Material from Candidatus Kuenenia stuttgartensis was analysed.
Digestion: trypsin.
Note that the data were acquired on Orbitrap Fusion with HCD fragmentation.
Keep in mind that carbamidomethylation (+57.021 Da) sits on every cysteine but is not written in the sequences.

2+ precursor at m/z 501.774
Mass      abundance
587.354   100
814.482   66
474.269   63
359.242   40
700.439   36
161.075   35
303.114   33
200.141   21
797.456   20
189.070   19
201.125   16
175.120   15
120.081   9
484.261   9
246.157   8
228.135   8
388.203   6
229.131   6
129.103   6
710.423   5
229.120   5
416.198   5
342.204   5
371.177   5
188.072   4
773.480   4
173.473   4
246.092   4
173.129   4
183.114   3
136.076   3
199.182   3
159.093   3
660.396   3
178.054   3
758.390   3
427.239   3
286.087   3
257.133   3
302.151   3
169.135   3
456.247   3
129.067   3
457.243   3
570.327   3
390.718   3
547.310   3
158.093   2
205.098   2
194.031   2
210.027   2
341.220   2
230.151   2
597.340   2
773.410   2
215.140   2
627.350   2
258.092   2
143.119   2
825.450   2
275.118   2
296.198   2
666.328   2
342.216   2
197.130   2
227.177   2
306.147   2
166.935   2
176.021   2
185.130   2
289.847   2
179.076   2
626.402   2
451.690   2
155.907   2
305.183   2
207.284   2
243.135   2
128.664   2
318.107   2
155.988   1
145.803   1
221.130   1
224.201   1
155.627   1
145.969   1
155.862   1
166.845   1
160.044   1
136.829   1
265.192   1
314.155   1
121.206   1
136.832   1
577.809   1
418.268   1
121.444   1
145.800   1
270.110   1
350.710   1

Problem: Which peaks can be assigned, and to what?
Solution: 175.120 [y1 +R]; 246.157 [y2 +A]; 359.242 [y3 +I]; 474.269 [y4 +D]; 587.354 [y5 +L]; 700.439 [y6 +L]; 814.482 [y7 +N]; 189.070 [b2 +GM]; 303.114 [b3 +N]; 416.198 [b4 +L]; 158.093 [y1-NH3]; 229.131 [y2-NH3]; 342.216 [y3-NH3]; 457.243 [y4-NH3]; 570.327 [y5-NH3]; 797.456 [y7-NH3]; 286.087 [b3-NH3]; 161.075 [a2]; 275.118 [a3]; 388.203 [a4]; 185.130 [IA internal]; 199.182 [LL-CO internal]; 200.141 [NL-CO internal]; 201.125 [LD-CO internal]; 227.177 [LL internal]; 228.135 [NL internal]; 229.120 [LD internal]; 246.092 [MN internal]; 341.220 [NLL internal]; 342.204 [LLD internal]; 456.247 [NLLD internal]

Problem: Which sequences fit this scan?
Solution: {"GMNLLDIAR": "almost certain"}

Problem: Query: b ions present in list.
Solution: b2, b3 and b4.

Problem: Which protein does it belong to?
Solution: CoA activase (kuste2937, Q1Q104, Kuenenia stuttgartiensis), residues 1187 to 1195; the same sequence is also encoded elsewhere (other genes: 2).

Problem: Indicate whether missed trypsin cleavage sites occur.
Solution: Missed cleavages: none.

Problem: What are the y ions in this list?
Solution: y1, y2, y3, y4, y5, y6 and y7.